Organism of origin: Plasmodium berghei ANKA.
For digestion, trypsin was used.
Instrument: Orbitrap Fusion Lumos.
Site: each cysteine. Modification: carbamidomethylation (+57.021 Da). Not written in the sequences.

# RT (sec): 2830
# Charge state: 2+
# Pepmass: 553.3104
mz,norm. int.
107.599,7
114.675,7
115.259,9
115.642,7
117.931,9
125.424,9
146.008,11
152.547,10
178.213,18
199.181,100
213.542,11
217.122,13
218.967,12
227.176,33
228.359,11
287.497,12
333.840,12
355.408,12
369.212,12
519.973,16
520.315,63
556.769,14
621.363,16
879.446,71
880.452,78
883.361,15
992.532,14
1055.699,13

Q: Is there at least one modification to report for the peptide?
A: No.

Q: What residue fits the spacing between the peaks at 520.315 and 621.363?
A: The spacing of 101.048 matches threonine (T), whose residue mass is 101.048.

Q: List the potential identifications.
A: IIEETPYIK
Confidence in the match: 99%
Lower-ranked matches: none found

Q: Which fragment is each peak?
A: 199.181 is a2, 227.176 is b2, 520.315 is y4, 621.363 is y5, 879.446 is y7, 880.452 is y7 iso1, 992.532 is y8

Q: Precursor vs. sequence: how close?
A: Taking 553.3106 as the calculated m/z, the error equals -0.4 ppm.

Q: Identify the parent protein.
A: Phosphoinositide-binding protein, putative (PBANKA_0618200, A0A509AH92), residues 1300 to 1308.

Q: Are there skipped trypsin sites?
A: None.

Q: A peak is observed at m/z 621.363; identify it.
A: m/z 621.363 is labelled y5, which refers to the last 5 residues (TPYIK), charge 1+.